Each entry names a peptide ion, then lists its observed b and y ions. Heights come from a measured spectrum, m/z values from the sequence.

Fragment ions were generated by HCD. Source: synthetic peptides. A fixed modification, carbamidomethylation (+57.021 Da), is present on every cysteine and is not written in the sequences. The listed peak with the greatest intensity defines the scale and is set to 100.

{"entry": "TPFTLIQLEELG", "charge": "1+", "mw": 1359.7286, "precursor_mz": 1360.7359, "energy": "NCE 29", "moz": [199.1077,346.1761,447.2238,560.3079,673.3920,688.3512,801.4352,914.5193,1015.5670,1043.5771,1172.6198,1285.7039], "abundance": [3.00,47.00,37.99,100.00,87.01,8.00,73.00,39.99,5.00,36.01,46.00,14.00], "annotation": ["b2","b3","b4","b5","b6","y6","y7","y8","y9","b9","b10","b11"]}

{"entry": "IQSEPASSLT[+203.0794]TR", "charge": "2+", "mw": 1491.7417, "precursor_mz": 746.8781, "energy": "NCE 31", "moz": [242.1499,329.1819,458.2245,580.2937,1035.5317,1164.5742,1251.6063], "abundance": [99.02,23.00,24.00,6.00,85.99,8.00,100.00], "annotation": ["b2","b3","b4","y3","y8","y9","y10"]}

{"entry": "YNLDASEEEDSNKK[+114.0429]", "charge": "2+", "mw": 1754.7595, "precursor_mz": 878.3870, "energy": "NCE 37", "moz": [261.1557,278.1135,389.2507,391.1976,503.2936,506.2245,590.3256,705.3526,834.3952,963.4378,1092.4803,1179.5125,1250.5496,1365.5764], "abundance": [22.00,100.00,39.99,6.00,13.00,7.00,18.99,18.01,10.00,12.00,7.00,17.00,11.00,11.00], "annotation": ["y1","b2","y2","b3","y3","b4","y4","y5","y6","y7","y8","y9","y10","y11"]}

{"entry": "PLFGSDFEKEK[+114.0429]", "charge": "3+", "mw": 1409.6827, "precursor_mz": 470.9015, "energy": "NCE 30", "moz": [211.1441,261.1557,358.2125,390.1983,397.7058,415.2340,498.7353,502.2660,518.2933,527.2460,575.7744,600.7802,617.2930,647.3359,764.3614,794.4043,893.4039,909.4312,996.4633,1021.4989,1053.4847,1150.5415], "abundance": [95.02,39.99,21.00,7.00,4.00,12.00,10.00,15.00,29.00,3.00,5.00,13.00,100.00,28.00,8.00,14.00,7.00,7.00,29.00,2.00,16.00,2.00], "annotation": ["b2","y1","b3","y2","y5^2","b4","y7^2","b5","y3","y8^2","b10^2","y9^2","b6","y4","b7","y5","b8","y6","y7","b9","y8","b10"]}

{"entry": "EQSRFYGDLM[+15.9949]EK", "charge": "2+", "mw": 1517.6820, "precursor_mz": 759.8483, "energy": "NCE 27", "moz": [147.1128,258.1085,276.1554,423.1908,492.2145,501.2416,536.2748,548.7565,622.2742,631.2977,648.3100,651.3018,695.3270,708.3232,811.3734,868.3948,871.3866,983.4218,1018.4550,1096.5059,1243.5413,1261.5881,1372.5837], "abundance": [25.85,4.50,26.98,17.98,2.25,5.62,58.45,7.87,6.74,3.37,5.62,3.37,22.47,12.36,12.36,5.62,6.74,100.00,5.62,28.10,17.98,2.25,15.73], "annotation": ["y1","b2","y2","y3","b8^2","b4","y4","b9^2","b10^2","y10^2","b5","y5","y11^2","y6","b6","b7","y7","b8","y8","b9","b10","y10","b11"]}

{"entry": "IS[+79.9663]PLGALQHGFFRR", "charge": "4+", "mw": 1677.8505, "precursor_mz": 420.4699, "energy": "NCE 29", "moz": [175.1190,281.0897,396.8843,410.2223,434.5790,466.9300,474.2516,530.7936,566.3121,594.8229,651.3649,682.3784], "abundance": [8.00,5.00,6.00,18.99,4.00,6.00,12.00,13.00,9.00,100.00,48.00,5.00], "annotation": ["y1","b2","y10^3","y6^2","y11^3","y12^3","y7^2","y8^2","y9^2","y10^2","y11^2","y5"]}

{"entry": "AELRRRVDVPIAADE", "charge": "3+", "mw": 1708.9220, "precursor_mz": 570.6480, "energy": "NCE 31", "moz": [148.0604,263.0874,334.1245,391.7408,405.1616,498.7885,548.3227,596.8491,615.2985,653.3911,688.9097,714.3668,724.4282,781.9417], "abundance": [87.75,100.00,12.29,3.51,7.02,77.21,24.57,5.26,7.02,52.66,100.00,7.02,84.23,52.66], "annotation": ["y1","y2","y3","b6^2","y4","b8^2","b9^2","b10^2","y6","b11^2","b12^2","y7","b13^2","b14^2"]}

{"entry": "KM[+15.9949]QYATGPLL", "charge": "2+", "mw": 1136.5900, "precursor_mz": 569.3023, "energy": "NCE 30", "moz": [132.1019,245.1860,276.1376,319.6520,342.2387,370.1758,398.6866,399.2602,404.1962,447.2129,500.3079,503.7549,567.2595,571.3450,638.2966,739.3444,796.3658,1006.5026], "abundance": [20.00,6.00,4.00,2.00,33.01,3.00,13.00,15.00,4.00,22.00,8.00,2.00,7.00,3.00,13.00,13.00,100.00,17.00], "annotation": ["y1","y2","b2","b5^2","y3","b6^2","b7^2","y4","b3","b8^2","y5","b9^2","b4","y6","b5","b6","b7","b9"]}

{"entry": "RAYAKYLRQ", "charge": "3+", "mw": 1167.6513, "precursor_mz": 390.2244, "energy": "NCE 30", "moz": [147.0764,228.1455,290.1661,295.6741,303.1775,354.2136,377.2057,389.7321,391.2088,416.2616,433.7478,462.2459,471.2638,511.7983,579.3250,590.3409,707.4199,753.4042,778.4570], "abundance": [24.00,9.00,6.00,2.00,16.00,4.00,11.00,2.00,38.99,62.01,2.00,60.01,2.00,3.00,100.00,30.00,10.00,1.00,2.00], "annotation": ["y1","b2","y4^2","b5^2","y2","y5^2","b6^2","y6^2","b3","y3","b7^2","b4","y7^2","b8^2","y4","b5","y5","b6","y6"]}